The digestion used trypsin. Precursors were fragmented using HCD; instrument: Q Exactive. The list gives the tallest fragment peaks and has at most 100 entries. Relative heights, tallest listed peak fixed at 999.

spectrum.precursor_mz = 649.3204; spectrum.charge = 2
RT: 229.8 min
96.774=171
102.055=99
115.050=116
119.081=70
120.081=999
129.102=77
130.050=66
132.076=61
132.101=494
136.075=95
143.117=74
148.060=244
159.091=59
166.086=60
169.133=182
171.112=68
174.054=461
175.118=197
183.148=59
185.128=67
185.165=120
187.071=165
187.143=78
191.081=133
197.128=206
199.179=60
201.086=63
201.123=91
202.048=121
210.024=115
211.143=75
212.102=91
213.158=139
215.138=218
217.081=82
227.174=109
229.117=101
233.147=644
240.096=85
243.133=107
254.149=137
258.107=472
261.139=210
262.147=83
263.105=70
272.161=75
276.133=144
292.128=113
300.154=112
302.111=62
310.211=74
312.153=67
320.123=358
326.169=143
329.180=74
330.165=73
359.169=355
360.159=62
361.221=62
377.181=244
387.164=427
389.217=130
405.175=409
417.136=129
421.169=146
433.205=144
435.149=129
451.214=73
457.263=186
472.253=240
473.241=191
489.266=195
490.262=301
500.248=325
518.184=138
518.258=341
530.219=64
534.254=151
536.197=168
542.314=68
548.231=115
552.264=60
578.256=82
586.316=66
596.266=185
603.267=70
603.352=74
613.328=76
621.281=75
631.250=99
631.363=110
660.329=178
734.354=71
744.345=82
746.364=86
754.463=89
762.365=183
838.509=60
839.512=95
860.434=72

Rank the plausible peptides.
{"EGAFILDTW[Dioxidation]TL": "probable"}

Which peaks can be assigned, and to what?
132.101: y1 +L
233.147: y2 +T
451.214: y3 +W[Dioxidation]
552.264: y4 +T
187.071: b2 +EG
258.107: b3 +A
405.175: b4 +F
518.258: b5 +I
746.364: b7 +LD
215.138: y2-H2O
433.205: y3-H2O
534.254: y4-H2O
762.365: y6-H2O
240.096: b3-H2O
387.164: b4-H2O
500.248: b5-H2O
613.328: b6-H2O
102.055: a1
377.181: a4
490.262: a5
276.133: internal GAF
312.153: internal LDT-H2O
330.165: internal LDT
389.217: internal GAFI
417.136: internal DTW[Dioxidation]-H2O
421.169: internal TW[Dioxidation]T
435.149: internal DTW[Dioxidation]
489.266: internal FILD
536.197: internal DTW[Dioxidation]T
548.231: internal LDTW[Dioxidation]
120.081: immonium F
159.091: immonium W

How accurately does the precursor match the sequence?
The error is +1.9 ppm, given a calculated m/z of 649.3192.

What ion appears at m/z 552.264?
The peak at m/z 552.264 is assigned to y4, which represents the last 4 residues (TWTL), charge 1+.

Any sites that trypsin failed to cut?
No site was missed.